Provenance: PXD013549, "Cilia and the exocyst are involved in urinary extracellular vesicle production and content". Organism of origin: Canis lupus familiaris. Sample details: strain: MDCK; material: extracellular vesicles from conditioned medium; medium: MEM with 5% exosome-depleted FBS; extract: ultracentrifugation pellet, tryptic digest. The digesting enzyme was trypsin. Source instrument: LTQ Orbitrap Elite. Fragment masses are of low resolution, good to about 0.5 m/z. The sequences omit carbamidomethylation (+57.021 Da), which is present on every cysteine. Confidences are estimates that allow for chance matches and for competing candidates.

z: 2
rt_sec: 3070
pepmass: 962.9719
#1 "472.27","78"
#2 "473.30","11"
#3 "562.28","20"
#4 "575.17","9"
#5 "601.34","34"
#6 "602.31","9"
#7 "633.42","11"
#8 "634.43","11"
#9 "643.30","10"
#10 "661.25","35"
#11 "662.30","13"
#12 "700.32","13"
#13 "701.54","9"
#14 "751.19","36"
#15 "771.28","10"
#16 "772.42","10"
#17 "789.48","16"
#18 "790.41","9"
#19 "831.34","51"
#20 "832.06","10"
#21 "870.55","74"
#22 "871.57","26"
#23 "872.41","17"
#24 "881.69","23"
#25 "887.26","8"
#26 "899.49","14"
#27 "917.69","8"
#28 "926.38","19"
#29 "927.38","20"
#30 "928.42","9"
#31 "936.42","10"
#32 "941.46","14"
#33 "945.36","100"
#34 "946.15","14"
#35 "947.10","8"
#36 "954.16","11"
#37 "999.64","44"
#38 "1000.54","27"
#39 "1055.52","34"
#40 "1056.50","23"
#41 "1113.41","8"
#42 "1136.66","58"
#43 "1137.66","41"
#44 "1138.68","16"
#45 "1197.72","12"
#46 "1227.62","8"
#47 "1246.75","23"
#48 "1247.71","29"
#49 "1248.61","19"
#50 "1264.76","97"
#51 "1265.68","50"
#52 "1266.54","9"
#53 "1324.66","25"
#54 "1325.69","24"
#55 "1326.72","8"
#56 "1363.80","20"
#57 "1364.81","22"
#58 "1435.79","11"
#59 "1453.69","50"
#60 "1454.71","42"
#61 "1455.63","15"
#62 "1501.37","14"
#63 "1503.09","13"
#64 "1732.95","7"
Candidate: YTCHVQHEGLVEPVTR
Confidence: 99%
Alternatives: none
Monoisotopic mass: 1923.9261 Da; Mass error: +1.6 ppm; Intensity explained: 71%; Bonds covered: 11 of 15; Neutral mass: 1923.929 Da
Annotated peaks:
472.27	y4
473.30	y4 M+1
562.28	b4
601.34	y5
602.31	y5 M+1
643.30	b5-H2O
661.25	b5
662.30	b5 M+1
700.32	y6
751.19	y13++
771.28	b6-H2O
789.48	b6
790.41	b6 M+1
831.34	y14++
870.55	y8
871.57	y8 M+1
881.69	y15++
926.38	b7
954.16	precursor-H2O++
999.64	y9
1000.54	y9 M+1
1055.52	b8
1056.50	b8 M+1
1136.66	y10
1137.66	y10 M+1
1247.71	y11-NH3
1248.61	y11-NH3 M+1
1264.76	y11
1265.68	y11 M+1
1324.66	b11
1325.69	b11 M+1
1363.80	y12
1453.69	b12
1454.71	b12 M+1
1732.95	b15-H2O